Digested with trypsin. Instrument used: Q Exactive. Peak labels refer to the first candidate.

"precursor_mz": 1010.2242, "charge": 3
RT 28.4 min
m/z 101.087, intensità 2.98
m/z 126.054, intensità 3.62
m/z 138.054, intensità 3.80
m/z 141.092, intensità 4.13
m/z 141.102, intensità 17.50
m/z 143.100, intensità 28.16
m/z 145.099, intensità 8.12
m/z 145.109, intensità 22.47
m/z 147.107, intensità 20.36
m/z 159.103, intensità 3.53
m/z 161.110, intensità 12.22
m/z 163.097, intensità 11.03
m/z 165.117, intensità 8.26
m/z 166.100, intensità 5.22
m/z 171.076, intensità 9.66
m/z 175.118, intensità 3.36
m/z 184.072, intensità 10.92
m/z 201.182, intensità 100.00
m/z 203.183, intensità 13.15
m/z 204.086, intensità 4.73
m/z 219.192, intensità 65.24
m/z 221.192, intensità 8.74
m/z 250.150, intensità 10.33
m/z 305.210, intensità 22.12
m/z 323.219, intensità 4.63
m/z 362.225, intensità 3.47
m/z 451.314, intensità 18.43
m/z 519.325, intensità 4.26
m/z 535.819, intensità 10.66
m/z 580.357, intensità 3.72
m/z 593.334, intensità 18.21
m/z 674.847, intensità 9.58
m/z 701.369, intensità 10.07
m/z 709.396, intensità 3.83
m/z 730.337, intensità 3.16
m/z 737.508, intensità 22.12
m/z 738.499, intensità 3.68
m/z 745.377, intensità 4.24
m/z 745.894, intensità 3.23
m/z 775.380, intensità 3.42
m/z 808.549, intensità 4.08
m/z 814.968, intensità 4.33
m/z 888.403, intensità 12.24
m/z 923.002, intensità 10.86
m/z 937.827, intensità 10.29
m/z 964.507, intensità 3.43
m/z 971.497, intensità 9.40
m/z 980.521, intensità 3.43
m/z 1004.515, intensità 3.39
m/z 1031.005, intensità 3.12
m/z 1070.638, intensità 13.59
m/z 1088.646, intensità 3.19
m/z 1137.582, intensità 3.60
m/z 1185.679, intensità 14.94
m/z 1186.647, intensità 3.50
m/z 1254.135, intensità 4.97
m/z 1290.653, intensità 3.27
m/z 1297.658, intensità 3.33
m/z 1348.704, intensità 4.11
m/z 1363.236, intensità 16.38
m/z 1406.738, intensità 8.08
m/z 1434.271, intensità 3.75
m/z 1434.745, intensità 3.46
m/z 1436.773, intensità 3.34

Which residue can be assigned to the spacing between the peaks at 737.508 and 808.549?
The gap comes to 71.041. The residue that fits is alanine (A), residue mass 71.037.

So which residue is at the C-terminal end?
Lysine, i.e. K.

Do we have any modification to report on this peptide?
Yes. Mods: an iTRAQ 8-plex tag on the N-terminus, an iTRAQ 8-plex tag on K1, an iTRAQ 8-plex tag on K13 and an iTRAQ 8-plex tag on K16.

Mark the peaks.
305.21 is tag ion; 737.51 is b1; 451.31 is y1; 1070.64 is b4; 923.00 is y11 2+; 535.82 is b4 2+; 971.50 is y12-NH3 2+; 814.97 is y9 2+; 808.55 is b2; 709.40 is y3; 580.36 is y2; 1137.58 is y15-H2O 2+

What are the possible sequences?
[+304.2054]-K[+304.2054]AFDNTDLSSAEK[+304.2054]EEK[+304.2054] (highly likely)

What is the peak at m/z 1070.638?
The identity of the m/z 1070.638 peak is b4: the first 4 residues (KAFD), charge 1+.

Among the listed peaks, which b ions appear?
b1, b2 and b4.

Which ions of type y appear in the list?
y1, y2, y3, y9 and y11.